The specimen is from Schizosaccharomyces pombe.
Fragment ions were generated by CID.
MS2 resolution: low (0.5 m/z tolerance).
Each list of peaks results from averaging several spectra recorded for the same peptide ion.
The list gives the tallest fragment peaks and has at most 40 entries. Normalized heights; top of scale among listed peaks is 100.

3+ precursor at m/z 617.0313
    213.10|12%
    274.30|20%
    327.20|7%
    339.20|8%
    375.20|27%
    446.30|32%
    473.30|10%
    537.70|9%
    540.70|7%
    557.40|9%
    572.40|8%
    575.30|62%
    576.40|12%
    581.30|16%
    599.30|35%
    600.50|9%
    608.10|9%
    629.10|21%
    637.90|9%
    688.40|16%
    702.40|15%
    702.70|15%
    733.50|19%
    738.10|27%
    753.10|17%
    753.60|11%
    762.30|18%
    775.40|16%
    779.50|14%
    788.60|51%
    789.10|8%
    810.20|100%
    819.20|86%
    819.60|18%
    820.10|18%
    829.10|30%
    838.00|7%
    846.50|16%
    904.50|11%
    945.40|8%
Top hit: IVNPPVILVESLEATVR
ID confidence: 99%
Molecular formula: C84H145N21O25 | Calculated mass: 1848.0720 Da | Intensity explained: 71% | Backbone bonds with an ion: 12 of 16 | Protein match: Probable deoxyuridine 5'-triphosphate nucleotidohydrolase (SPAC644.05c, Q9P6Q5) | Location: 114-130 | Organism: Schizosaccharomyces pombe | Order not shown by the fragments: I1-V2, P4-I7
Peak assignments:
b(2)	213.10
y(2)	274.30
b(3)	327.20
y(3)	375.20
y(4)	446.30
b(9)(2+)	473.30
b(10)(2+)	537.70
b(11)-H2O(2+)	572.40
y(5)	575.30
y(5) isotope	576.40
b(11)(2+)	581.30
b(12)-H2O(2+)	629.10
b(12)(2+)	637.90
y(6)	688.40
b(13)(2+)	702.70
b(7)	733.50
b(14)(2+)	738.10
y(14)-H2O(2+)	753.10
y(14)(2+)	762.30
y(7)	775.40
b(15)-H2O(2+)	779.50
b(15)(2+)	788.60
y(15)(2+)	819.20
b(16)-H2O(2+)	829.10
b(16)(2+)	838.00
b(8)	846.50
y(8)	904.50
b(9)	945.40